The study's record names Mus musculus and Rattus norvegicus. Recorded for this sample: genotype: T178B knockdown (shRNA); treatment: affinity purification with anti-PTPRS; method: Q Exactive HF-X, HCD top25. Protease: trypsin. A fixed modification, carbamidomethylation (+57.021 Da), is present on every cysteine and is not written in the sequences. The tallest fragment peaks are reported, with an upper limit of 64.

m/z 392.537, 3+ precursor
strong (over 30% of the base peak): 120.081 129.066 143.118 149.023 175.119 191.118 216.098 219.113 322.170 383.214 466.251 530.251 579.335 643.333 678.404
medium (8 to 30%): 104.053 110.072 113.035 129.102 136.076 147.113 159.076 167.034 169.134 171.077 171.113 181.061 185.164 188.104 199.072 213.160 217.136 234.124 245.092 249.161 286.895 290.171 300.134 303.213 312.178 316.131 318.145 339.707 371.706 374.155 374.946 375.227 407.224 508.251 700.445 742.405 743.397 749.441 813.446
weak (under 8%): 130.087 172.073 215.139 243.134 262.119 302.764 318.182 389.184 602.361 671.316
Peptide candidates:
1. TNFAVLM(+15.99)AHR [almost certain, 99%]
Modifications: oxidation on M7 | Share of listed intensity explained: 53% | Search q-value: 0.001
Peak identities: y1 (175.119), y2 (312.178), y3 (383.214), y4 (530.251), y5 (643.333), y5^2 (322.170), y6 (742.405), y6^2 (371.706), y7 (813.446), y7^2 (407.224), b2 (216.098), y4-CH4SO (466.251), y5-CH4SO (579.335), y5-CH4SO^2 (290.171), y6-CH4SO (678.404), y6-CH4SO^2 (339.707), y7-CH4SO (749.441), y7-CH4SO^2 (375.227), b2-NH3 (199.072), a2 (188.104), FAV internal (318.182), Imm-M (104.053), Imm-H (110.072), Imm-F (120.081)